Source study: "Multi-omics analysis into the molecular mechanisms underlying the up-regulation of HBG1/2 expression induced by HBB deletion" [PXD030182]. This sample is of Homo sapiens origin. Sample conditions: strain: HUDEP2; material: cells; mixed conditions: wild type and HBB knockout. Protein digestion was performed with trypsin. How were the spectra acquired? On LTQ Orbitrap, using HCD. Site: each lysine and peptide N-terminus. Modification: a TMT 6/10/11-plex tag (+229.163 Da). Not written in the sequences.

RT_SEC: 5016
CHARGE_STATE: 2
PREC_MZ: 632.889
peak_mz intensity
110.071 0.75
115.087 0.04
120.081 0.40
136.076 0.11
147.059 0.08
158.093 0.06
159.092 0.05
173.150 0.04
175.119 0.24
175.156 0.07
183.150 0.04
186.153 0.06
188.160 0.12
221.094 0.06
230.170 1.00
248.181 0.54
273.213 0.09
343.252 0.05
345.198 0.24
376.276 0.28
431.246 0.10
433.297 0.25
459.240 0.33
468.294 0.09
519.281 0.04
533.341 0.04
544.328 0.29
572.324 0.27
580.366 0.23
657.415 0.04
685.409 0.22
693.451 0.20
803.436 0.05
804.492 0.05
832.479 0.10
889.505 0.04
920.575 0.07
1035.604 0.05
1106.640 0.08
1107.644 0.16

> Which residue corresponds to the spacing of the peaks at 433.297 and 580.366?
Here the gap is 147.069, a match for phenylalanine (F) with its residue mass of 147.068.

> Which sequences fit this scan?
DNILFGK, probability 99%

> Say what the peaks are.
120.081 = imm F; 230.170 = tag ion; 345.198 = b1; 376.276 = y1; 431.246 = a2; 433.297 = y2; 459.240 = b2; 544.328 = a3; 572.324 = b3; 580.366 = y3; 657.415 = a4; 685.409 = b4; 693.451 = y4; 832.479 = b5; 889.505 = b6; 920.575 = y6

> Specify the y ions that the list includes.
y1, y2, y3, y4 and y6.

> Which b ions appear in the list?
b1, b2, b3, b4, b5 and b6.